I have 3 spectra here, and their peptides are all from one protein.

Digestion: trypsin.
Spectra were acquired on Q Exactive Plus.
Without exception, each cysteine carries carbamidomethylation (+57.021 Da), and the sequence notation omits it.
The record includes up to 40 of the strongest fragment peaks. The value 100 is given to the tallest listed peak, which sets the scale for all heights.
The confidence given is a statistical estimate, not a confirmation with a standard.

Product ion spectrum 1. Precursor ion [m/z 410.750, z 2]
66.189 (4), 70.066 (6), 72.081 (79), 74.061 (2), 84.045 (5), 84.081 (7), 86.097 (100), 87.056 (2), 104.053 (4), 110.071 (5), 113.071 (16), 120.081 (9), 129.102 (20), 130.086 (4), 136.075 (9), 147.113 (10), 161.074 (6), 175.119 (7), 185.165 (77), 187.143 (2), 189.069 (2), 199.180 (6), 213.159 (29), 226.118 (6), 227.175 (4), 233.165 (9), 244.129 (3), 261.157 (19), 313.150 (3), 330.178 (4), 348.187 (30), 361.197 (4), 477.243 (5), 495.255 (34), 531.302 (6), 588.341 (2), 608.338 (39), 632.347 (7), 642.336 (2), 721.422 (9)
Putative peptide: VLIFSNK (confidence 0.99)
Marked peaks: 72.081 [immonium V]; 84.081 [immonium K-NH3]; 86.097 [immonium L/I]; 87.056 [immonium N]; 120.081 [immonium F]; 129.102 [y1-H2O+]; 130.086 [y1-NH3+]; 147.113 [y1+]; 185.165 [a2+]; 199.180 [int. LI-CO]; 213.159 [b2+]; 227.175 [int. LI]; 244.129 [y2-NH3+]; 261.157 [y2+]; 330.178 [y3-H2O+]; 348.187 [y3+]; 477.243 [y4-H2O+]; 495.255 [y4+]; 608.338 [y5+]; 721.422 [y6+]

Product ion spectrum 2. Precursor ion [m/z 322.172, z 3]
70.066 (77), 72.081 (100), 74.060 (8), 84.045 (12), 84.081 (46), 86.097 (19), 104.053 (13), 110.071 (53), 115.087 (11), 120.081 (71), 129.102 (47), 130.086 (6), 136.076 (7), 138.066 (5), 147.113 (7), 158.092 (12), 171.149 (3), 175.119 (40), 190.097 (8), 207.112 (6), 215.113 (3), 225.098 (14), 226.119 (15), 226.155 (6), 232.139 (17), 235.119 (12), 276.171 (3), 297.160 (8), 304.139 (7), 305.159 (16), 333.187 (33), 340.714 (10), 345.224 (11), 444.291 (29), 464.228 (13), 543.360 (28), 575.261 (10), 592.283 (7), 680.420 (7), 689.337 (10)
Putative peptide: FKPQMTGR (confidence 0.98)
Marked peaks: 70.066 [immonium P]; 74.060 [immonium T]; 84.045 [immonium Q-NH3]; 84.081 [immonium K-NH3]; 104.053 [immonium M]; 120.081 [immonium F]; 158.092 [y1-NH3+]; 175.119 [y1+]; 215.113 [y2-NH3+]; 232.139 [y2+]; 276.171 [b2+]; 333.187 [y3+]; 345.224 [a3+]; 464.228 [y4+]; 575.261 [y5-NH3+]; 592.283 [y5+]; 689.337 [y6+]

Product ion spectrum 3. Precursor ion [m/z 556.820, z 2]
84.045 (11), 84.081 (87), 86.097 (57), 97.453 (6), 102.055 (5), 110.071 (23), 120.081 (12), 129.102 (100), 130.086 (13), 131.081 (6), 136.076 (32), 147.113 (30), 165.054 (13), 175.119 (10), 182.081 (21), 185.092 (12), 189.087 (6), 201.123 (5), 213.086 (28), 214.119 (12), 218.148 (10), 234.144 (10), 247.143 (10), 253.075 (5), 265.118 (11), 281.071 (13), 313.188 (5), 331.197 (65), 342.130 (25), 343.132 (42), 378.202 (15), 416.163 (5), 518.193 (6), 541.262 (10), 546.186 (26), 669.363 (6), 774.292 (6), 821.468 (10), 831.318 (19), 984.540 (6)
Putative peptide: KYTYLIPSK (confidence 0.99)
Marked peaks: 84.081 [immonium K-NH3]; 86.097 [immonium L/I]; 129.102 [y1-H2O+]; 130.086 [y1-NH3+]; 136.076 [immonium Y]; 147.113 [y1+]; 234.144 [y2+]; 313.188 [y3-H2O+]; 331.197 [y3+]; 378.202 [int. TYL]; 541.262 [int. YTYL]; 669.363 [b5+]; 821.468 [y7+]; 984.540 [y8+]

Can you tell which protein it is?
Thioredoxin-like mero protein, putative (PBANKA_0942500, A0A509AQI1).

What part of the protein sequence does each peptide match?
KYTYLIPSK (139-147), VLIFSNK (170-176), FKPQMTGR (319-326).

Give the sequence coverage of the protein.
In residues: 24 of 420, or 6%.